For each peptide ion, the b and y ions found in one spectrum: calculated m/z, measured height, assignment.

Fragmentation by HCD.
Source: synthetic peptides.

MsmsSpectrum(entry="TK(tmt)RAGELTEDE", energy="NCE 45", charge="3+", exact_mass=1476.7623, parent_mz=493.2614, ms2={148.060: (669, "y1"), 263.087: (220, "y2"), 308.211: (70, "b3^2"), 372.240: (80, "b5^2"), 436.761: (999, "b6^2"), 459.313: (70, "b2"), 493.303: (150, "b7^2"), 543.827: (100, "b8^2"), 608.348: (80, "b9^2"), 665.862: (100, "b10^2")})

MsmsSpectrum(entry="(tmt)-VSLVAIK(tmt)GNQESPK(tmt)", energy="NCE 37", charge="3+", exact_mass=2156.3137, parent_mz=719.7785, ms2={329.239: (692, "b1"), 376.276: (256, "y1"), 416.271: (410, "b2"), 473.328: (999, "y2"), 529.355: (461, "b3"), 560.361: (487, "y3"), 585.405: (333, "b7^2"), 613.915: (102, "b8^2"), 628.423: (487, "b4"), 670.937: (230, "b9^2"), 673.396: (307, "y8^2"), 689.403: (179, "y4"), 699.460: (512, "b5"), 729.938: (205, "y9^2"), 734.966: (205, "b10^2"), 765.456: (307, "y10^2"), 799.488: (230, "b11^2"), 812.544: (205, "b6"), 814.990: (205, "y11^2"), 817.462: (102, "y5"), 843.004: (205, "b12^2"), 871.532: (102, "y12^2"), 915.048: (384, "y13^2"), 931.505: (51, "y6"), 988.526: (307, "y7"), 1345.784: (51, "y8")})

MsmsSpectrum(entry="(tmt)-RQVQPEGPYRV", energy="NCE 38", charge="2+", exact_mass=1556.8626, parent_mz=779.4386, ms2={386.271: (350, "b1"), 484.280: (110, "b6^2"), 512.790: (150, "b7^2"), 514.330: (90, "b2"), 591.325: (999, "y5"), 613.398: (110, "b3"), 642.849: (120, "b9^2"), 720.899: (280, "b10^2"), 741.457: (270, "b4"), 817.420: (200, "y7"), 945.479: (130, "y8"), 967.552: (500, "b6"), 1172.606: (290, "y10")})

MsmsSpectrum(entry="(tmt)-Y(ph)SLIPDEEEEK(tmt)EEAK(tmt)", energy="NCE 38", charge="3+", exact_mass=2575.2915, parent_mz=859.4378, ms2={376.276: (410, "y1"), 447.313: (180, "y2"), 473.200: (170, "b1"), 531.832: (180, "y5^2"), 560.232: (210, "b2"), 576.355: (160, "y3"), 596.353: (170, "y6^2"), 660.874: (100, "y7^2"), 673.316: (699, "b3"), 705.398: (130, "y4"), 725.396: (80, "y8^2"), 786.400: (809, "b4"), 789.917: (320, "y9^2"), 847.430: (40, "y10^2"), 895.957: (999, "y11^2"), 936.458: (50, "b11^2"), 952.499: (80, "y12^2"), 998.480: (180, "b6"), 1052.557: (90, "y14^2"), 1062.656: (40, "y5"), 1065.500: (30, "b13^2"), 1127.522: (40, "b7"), 1256.565: (40, "b8"), 1790.906: (70, "y11")})

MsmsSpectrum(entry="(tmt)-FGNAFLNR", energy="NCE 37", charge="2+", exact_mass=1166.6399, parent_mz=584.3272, ms2={175.119: (529, "y1"), 289.162: (80, "y2"), 377.239: (180, "b1"), 402.246: (50, "y3"), 434.260: (80, "b2"), 548.303: (410, "b3"), 549.314: (260, "y4"), 619.340: (999, "b4"), 620.352: (569, "y5"), 734.394: (70, "y6"), 766.409: (889, "b5"), 791.416: (390, "y7"), 879.493: (220, "b6")})

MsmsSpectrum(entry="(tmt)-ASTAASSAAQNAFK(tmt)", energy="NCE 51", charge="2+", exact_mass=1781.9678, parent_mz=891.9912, ms2={301.207: (999, "b1"), 376.276: (519, "y1"), 388.239: (929, "b2"), 489.287: (919, "b3"), 523.344: (190, "y2"), 560.324: (919, "b4"), 594.381: (90, "y3"), 631.361: (529, "b5"), 708.424: (20, "y4"), 718.393: (320, "b6"), 805.425: (180, "b7"), 876.462: (100, "b8"), 947.500: (50, "b9"), 1075.558: (10, "b10")})

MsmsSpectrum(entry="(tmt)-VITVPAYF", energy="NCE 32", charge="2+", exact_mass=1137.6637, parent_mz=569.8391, ms2={166.086: (140, "y1"), 329.150: (240, "y2"), 329.239: (100, "b1"), 442.323: (100, "b2"), 497.239: (90, "y4"), 543.370: (380, "b3"), 642.439: (989, "b4"), 739.492: (60, "b5"), 810.529: (999, "b6"), 973.592: (60, "b7")})

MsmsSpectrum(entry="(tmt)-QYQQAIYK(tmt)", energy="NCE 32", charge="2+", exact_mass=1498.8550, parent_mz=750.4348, ms2={358.229: (999, "b1"), 376.276: (909, "y1"), 521.292: (529, "b2"), 539.339: (919, "y2"), 649.351: (579, "b3"), 652.423: (430, "y3"), 723.460: (539, "y4"), 777.409: (490, "b4"), 848.446: (679, "b5"), 851.519: (420, "y5"), 961.530: (619, "b6"), 979.577: (190, "y6"), 1124.594: (220, "b7"), 1142.641: (569, "y7")})